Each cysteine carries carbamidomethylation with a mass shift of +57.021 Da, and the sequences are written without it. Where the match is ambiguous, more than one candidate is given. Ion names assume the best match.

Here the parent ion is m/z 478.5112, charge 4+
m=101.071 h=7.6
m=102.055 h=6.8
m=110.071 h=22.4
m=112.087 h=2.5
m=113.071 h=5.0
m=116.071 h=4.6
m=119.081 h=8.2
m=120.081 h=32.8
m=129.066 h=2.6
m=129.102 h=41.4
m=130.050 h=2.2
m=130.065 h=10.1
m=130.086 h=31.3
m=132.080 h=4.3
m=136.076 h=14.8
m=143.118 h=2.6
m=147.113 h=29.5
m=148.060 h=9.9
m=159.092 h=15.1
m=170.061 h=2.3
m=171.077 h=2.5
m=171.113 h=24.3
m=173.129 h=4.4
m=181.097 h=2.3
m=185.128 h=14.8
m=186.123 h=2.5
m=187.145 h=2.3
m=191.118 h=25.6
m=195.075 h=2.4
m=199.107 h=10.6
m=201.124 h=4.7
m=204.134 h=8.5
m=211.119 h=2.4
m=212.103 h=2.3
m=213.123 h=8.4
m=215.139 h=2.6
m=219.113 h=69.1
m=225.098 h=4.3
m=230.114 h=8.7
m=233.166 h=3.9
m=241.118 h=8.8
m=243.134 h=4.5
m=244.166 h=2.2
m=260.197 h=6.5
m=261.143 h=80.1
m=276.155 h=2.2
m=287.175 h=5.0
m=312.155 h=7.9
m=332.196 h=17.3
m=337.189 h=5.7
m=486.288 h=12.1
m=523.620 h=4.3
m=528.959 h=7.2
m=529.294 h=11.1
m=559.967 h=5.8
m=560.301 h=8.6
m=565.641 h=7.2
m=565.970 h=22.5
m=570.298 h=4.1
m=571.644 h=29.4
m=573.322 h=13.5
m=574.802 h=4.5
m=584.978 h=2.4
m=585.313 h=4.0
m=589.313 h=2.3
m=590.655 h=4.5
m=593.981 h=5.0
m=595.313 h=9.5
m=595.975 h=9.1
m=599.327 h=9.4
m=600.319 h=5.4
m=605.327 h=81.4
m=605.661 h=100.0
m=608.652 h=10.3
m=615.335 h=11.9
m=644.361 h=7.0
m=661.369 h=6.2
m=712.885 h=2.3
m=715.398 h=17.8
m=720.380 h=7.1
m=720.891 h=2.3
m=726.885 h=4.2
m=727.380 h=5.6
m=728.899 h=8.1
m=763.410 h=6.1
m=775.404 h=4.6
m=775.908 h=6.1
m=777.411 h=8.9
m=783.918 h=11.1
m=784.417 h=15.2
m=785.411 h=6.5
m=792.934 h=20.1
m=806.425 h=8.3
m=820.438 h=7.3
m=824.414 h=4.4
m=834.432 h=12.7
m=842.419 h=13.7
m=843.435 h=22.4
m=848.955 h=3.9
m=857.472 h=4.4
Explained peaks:
147.113 y1
204.134 y2
615.335 y11^2+
728.899 y13^2+
792.934 y14^2+
528.959 y14^3+
571.644 y15^3+
605.327 y16^3+
199.107 b2
129.102 y1-18
130.086 y1-17
186.123 y2-18
230.114 y5-18^2+
784.417 y14-17^2+
181.097 b2-18
171.113 a2
101.071 immonium Q
102.055 immonium E
112.087 immonium R-17
159.092 immonium W
529.294 y14^3+ 13C
605.661 y16^3+ 13C
Candidate: PTQQARPTVIRWSEGGK [0.90]
Precursor mass error: +1.8 ppm
Protein's organism: Homo sapiens

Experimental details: Origin (species): Homo sapiens. The proteins underwent trypsin digestion. Fragment ions were generated by HCD.